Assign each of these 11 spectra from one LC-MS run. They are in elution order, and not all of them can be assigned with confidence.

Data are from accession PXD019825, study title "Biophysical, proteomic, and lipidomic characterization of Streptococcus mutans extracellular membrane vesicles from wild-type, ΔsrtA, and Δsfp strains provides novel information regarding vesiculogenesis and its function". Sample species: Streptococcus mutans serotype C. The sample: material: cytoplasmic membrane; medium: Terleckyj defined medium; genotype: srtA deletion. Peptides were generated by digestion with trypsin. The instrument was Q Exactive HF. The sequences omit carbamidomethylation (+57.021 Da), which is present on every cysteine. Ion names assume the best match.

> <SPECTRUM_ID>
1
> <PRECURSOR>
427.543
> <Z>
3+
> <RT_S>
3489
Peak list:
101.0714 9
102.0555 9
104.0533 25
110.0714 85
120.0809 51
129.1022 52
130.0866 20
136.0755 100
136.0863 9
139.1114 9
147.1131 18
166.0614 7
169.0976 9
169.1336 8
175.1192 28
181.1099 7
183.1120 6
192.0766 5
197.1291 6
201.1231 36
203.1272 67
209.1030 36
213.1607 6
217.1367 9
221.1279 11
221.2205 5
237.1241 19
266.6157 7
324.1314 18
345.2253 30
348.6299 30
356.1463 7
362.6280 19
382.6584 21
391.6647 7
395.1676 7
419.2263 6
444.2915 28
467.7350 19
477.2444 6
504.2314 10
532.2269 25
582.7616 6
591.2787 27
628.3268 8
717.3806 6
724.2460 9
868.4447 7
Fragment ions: nothing assigned
Candidates, best first: no peptide assigned

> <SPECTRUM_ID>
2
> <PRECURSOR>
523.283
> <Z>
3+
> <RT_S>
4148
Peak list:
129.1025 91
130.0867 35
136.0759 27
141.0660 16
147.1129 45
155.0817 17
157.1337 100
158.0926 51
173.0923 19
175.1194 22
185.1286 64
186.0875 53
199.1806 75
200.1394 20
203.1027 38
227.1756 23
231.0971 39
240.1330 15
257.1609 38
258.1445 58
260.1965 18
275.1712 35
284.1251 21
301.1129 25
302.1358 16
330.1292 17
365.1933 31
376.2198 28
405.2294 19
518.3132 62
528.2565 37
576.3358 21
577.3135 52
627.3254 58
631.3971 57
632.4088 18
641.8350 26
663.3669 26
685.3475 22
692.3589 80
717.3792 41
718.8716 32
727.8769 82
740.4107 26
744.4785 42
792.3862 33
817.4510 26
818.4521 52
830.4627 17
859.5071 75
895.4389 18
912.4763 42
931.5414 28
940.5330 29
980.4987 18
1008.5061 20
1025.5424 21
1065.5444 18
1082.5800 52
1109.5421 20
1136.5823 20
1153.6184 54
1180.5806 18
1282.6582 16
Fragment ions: nothing assigned
Candidates, best first: unassigned
Seems to contain ions of: NIHYVIIDDVIQK/3 at m/z 523.96, with 147.1129 y1; 275.1712 y2; 365.1933 b3; 528.2565 b4; 627.3254 b5; 717.3792 y6; 740.4107 b6; 830.4627 y7

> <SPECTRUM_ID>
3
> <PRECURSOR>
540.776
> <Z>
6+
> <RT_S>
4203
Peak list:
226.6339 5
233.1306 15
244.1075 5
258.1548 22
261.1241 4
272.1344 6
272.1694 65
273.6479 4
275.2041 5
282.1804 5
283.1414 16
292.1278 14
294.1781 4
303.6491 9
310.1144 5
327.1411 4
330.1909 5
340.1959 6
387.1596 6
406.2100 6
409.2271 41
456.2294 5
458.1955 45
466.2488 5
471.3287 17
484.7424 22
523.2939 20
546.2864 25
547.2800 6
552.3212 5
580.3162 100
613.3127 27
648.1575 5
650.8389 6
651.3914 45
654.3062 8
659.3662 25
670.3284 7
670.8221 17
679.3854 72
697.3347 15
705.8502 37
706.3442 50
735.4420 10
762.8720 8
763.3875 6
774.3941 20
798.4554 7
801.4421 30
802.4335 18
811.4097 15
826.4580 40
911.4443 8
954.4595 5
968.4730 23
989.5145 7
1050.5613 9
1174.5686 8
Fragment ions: nothing assigned
Candidates, best first: none found

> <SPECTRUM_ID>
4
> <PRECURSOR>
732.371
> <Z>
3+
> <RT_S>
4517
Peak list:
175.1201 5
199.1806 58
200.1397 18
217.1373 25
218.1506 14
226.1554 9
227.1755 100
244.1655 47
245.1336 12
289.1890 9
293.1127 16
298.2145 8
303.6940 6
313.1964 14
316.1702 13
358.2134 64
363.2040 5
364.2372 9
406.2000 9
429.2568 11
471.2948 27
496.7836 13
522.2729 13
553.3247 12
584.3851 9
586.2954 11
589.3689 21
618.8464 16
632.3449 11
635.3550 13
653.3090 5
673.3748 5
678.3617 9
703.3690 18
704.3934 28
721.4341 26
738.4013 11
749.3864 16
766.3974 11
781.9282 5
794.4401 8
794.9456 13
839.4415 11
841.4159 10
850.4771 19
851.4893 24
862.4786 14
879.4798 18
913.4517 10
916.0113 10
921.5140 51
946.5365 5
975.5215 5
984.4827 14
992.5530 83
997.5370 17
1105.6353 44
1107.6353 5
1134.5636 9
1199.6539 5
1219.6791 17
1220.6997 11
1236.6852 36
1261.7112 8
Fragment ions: nothing assigned
Candidates, best first: no confident match
Seems to contain ions of: LLMLAAEHILNPK/2 at m/z 731.93, with 227.1755 b2; 244.1655 y2; 358.2134 b3; 471.2948 y4; 721.4341 y6; 850.4771 y7; 879.4798 b8; 921.5140 y8; 992.5530 b9; 1105.6353 y10; 1219.6791 b11; 1236.6852 y11

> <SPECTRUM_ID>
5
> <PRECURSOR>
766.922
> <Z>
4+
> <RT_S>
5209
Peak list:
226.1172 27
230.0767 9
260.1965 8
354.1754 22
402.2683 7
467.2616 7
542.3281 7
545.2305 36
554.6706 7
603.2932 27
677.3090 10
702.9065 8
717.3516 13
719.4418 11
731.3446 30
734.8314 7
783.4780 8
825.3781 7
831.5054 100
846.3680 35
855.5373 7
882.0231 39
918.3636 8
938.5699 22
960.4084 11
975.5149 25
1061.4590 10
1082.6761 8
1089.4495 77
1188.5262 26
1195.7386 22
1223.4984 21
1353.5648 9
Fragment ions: nothing assigned
Candidates, best first: unassigned

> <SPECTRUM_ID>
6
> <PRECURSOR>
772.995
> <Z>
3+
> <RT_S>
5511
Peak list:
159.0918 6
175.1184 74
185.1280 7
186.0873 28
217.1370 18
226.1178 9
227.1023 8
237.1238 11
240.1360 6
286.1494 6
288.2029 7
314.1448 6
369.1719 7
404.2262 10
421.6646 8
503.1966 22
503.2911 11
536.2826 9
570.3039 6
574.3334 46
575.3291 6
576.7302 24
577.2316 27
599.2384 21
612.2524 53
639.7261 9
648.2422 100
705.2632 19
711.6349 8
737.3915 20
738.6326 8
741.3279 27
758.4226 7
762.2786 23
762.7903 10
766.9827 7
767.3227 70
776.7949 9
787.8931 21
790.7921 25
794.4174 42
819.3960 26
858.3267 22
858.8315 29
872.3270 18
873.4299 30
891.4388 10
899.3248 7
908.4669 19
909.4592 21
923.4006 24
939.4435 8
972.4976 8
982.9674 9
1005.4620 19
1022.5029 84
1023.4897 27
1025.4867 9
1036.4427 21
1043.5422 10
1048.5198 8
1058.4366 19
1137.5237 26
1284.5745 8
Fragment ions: nothing assigned
Candidates, best first: no confident match

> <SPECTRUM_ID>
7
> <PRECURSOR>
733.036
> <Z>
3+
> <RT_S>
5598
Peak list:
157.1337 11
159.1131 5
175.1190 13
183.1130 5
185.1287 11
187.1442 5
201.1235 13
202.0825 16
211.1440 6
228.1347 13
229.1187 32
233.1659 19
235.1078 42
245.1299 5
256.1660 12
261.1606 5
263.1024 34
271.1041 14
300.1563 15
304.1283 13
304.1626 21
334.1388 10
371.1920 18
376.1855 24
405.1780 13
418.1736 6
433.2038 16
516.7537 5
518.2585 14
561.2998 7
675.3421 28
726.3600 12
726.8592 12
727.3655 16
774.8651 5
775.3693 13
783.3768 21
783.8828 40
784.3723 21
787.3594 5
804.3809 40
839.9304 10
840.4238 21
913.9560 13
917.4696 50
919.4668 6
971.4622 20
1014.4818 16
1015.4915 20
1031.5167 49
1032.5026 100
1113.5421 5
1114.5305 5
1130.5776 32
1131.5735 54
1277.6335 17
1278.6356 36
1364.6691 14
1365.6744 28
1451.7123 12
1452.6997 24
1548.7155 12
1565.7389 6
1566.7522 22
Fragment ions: 175.1190 y1 +R; 304.1626 y2 +E; 433.2038 y3 +E; 561.2998 y4 +K; 675.3421 y5 +N; 804.3809 y6 +E; 917.4696 y7 +L; 1031.5167 y8 +N; 1130.5776 y9 +V; 1277.6335 y10 +F; 1364.6691 y11 +S; 1451.7123 y12 +S; 726.3600 y12 2+; 1565.7389 y13 +N; 783.3768 y13 2+; 839.9304 y14 2+ +L; 256.1660 b3 +AAI; 371.1920 b4 +D; 518.2585 b5 +F; 919.4668 b9; 787.3594 y6-NH3; 1014.4818 y8-NH3; 1113.5421 y9-NH3; 1548.7155 y13-NH3; 774.8651 y13-NH3 2+; 727.3655 b7-H2O; 300.1563 internal AID; 376.1855 internal IDF; 726.8592 y12 2+ isotope; 775.3693 y13-NH3 2+ isotope; 783.8828 y13 2+ isotope; 1015.4915 y8-NH3 isotope; 1131.5735 y9 isotope; 1278.6356 y10 isotope; 1365.6744 y11 isotope; 1566.7522 y13 isotope
Candidates, best first:
  AAIDFLNSSFVNLENKEER isolated at M+1, probability 90%
Mods: none
Matched intensity: 60%
Bond coverage: 16 of 18

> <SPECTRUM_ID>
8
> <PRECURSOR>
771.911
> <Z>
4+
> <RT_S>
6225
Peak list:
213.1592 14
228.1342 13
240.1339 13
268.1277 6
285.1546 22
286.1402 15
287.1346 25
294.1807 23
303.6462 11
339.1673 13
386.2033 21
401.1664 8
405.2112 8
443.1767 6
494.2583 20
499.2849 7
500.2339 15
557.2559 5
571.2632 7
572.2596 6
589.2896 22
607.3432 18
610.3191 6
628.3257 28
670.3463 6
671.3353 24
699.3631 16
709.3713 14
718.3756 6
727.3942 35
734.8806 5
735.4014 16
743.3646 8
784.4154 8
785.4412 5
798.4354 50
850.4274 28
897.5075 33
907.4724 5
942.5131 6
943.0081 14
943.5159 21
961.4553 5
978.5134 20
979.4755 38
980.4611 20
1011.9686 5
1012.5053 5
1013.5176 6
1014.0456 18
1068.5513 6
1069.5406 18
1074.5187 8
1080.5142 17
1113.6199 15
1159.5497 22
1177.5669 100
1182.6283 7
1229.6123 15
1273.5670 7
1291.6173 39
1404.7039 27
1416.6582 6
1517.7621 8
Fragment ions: nothing assigned
Candidates, best first: unassigned

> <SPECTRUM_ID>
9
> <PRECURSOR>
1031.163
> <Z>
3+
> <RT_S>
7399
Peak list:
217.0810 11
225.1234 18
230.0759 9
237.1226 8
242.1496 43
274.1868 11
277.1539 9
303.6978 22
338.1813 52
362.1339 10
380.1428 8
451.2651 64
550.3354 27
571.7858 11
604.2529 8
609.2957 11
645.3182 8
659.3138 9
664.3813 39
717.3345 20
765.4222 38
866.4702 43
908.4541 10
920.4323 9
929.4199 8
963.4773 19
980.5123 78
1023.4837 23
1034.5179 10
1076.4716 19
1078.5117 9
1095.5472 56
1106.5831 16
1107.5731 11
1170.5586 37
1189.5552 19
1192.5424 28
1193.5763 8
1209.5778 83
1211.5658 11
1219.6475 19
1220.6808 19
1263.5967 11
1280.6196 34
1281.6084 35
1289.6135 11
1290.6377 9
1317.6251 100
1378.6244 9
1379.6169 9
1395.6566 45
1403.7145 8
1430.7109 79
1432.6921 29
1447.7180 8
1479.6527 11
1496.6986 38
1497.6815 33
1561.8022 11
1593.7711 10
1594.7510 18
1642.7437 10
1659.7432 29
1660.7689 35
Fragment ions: nothing assigned
Candidates, best first: unassigned
Seems to contain ions of: LQMDLLGHDFFIYTDANDNTTNVLYR/3 at m/z 1030.50, with 242.1496 b2; 338.1813 y2; 451.2651 y3; 550.3354 y4; 664.3813 y5; 765.4222 y6; 866.4702 y7; 980.5123 y8; 1095.5472 y9; 1170.5586 b10; 1209.5778 y10; 1280.6196 y11; 1317.6251 b11; 1395.6566 y12; 1430.7109 b12; 1496.6986 y13; 1593.7711 b13

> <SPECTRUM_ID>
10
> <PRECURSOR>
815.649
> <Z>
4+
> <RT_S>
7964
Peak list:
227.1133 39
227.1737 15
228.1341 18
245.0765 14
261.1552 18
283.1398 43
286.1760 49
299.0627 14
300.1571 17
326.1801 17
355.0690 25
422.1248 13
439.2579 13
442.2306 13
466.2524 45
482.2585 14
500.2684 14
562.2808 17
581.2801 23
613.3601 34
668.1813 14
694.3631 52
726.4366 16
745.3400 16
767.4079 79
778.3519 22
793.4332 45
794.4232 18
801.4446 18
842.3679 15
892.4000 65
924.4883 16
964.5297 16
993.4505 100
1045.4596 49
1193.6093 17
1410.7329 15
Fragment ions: nothing assigned
Candidates, best first: not identified
Seems to contain ions of: LGLSEIIVAEAENLTNTDSDVNK/3 at m/z 815.75, with 261.1552 y2; 500.2684 b5; 562.2808 y5; 613.3601 b6; 726.4366 b7; 892.4000 y8; 993.4505 y9

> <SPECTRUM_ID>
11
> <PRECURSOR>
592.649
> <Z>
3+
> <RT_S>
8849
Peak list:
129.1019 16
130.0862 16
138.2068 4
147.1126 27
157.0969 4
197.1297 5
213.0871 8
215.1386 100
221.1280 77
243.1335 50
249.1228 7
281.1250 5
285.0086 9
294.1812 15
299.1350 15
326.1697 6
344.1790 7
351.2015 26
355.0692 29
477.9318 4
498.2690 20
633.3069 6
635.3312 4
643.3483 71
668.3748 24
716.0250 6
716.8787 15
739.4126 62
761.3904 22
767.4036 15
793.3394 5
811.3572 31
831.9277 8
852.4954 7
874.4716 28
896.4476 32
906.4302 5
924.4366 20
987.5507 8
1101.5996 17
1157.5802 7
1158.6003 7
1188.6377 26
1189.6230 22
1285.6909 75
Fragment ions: nothing assigned
Candidates, best first: not identified